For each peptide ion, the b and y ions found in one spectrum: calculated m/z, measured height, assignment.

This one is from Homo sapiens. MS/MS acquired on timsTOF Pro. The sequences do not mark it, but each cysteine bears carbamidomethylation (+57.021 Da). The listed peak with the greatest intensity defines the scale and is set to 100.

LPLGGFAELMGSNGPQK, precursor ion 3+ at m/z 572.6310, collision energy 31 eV
372.224|41 y3+, 381.250|37 b4+, 409.695|66 y8++, 429.246|36 y4+
438.271|48 b5+, 543.289|66 y5+, 585.340|33 b6+, 630.321|37 y6+
656.377|32 b7+, 687.342|85 y7+, 785.419|34 b8+, 818.383|100 y8+

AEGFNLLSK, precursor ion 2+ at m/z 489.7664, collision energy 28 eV
201.087|38 b2+, 234.145|67 y2+, 258.108|15 b3+, 347.229|58 y3+
460.313|42 y4+, 574.356|54 y5+, 632.304|77 b6+, 721.424|34 y6+
778.446|100 y7+, 907.488|31 y8+

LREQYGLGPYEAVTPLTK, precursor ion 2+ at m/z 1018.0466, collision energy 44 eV
248.160|100 y2+, 361.245|74 y3+, 458.297|38 y4+, 527.294|88 b4+
559.345|51 y5+, 729.451|62 y7+, 858.493|45 y8+, 860.462|9 b7+
917.484|7 b8+, 1118.609|47 y10+, 1175.631|36 y11+

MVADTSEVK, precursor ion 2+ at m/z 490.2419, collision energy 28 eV
417.180|86 b4+, 462.256|66 y4+, 563.304|71 y5+, 678.330|64 y6+
749.368|100 y7+, 848.436|34 y8+

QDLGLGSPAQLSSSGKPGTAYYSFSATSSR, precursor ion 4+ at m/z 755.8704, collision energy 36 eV
349.183|44 y3+, 414.198|26 b4+, 421.704|61 y8++, 450.231|21 y4+
503.235|34 y9++, 521.268|37 y5+, 527.282|7 b5+, 608.300|100 y6+
671.336|28 b7+, 747.847|23 y14++, 755.368|34 y7+, 768.389|19 b8+
839.426|21 b9+, 840.405|29 y16++, 842.400|30 y8+, 883.921|31 y17++
891.455|37 b19++, 926.974|25 b20++, 967.484|17 b10+, 970.953|41 y19++
1005.464|3 y9+, 1008.505|21 b21++, 1027.495|31 y20++, 1091.524|43 y21++
1168.527|16 y10+, 1175.569|33 y23++, 1397.633|16 y13+, 1494.686|24 y14+

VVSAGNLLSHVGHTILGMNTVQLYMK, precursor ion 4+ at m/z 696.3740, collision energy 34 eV
286.176|68 b3+, 441.217|58 y3+, 528.278|26 b6+, 554.301|43 y4+
636.346|83 b13++, 682.359|96 y5+, 781.428|88 y6+, 828.465|89 b17++
893.985|61 b18++, 902.976|53 y16++, 978.537|65 b10+, 996.518|59 y8+
1071.564|74 y19++, 1127.559|23 y9+, 1184.580|40 y10+, 1185.127|100 y21++
1297.664|10 y11+

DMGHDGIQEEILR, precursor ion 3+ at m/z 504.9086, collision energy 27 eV
288.203|73 y2+, 401.287|37 y3+, 427.677|73 b8++, 441.155|34 b4+
530.330|89 y4+, 556.182|31 b5+, 613.203|24 b6+, 633.826|55 y11++
659.372|100 y5+, 726.288|54 b7+, 787.431|56 y6+, 854.346|39 b8+
983.389|29 b9+, 1072.563|5 y9+

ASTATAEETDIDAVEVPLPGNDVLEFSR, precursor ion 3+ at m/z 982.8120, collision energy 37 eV
331.161|16 b4+, 409.219|21 y3+, 432.209|28 b5+, 503.246|23 b6+
538.262|30 y4+, 567.283|100 y10++, 632.289|26 b7+, 651.346|17 y5+
672.351|70 y12++, 750.414|8 y6+, 761.331|19 b8+, 786.407|38 y14++
862.379|27 b9+, 977.406|21 b10+, 979.484|25 y8+, 985.515|37 y18++
1090.490|19 b11+, 1133.559|31 y10+, 1158.074|31 y21++, 1205.517|7 b12+
1276.554|17 b13+, 1343.695|30 y12+, 1442.764|28 y13+, 1504.665|18 b15+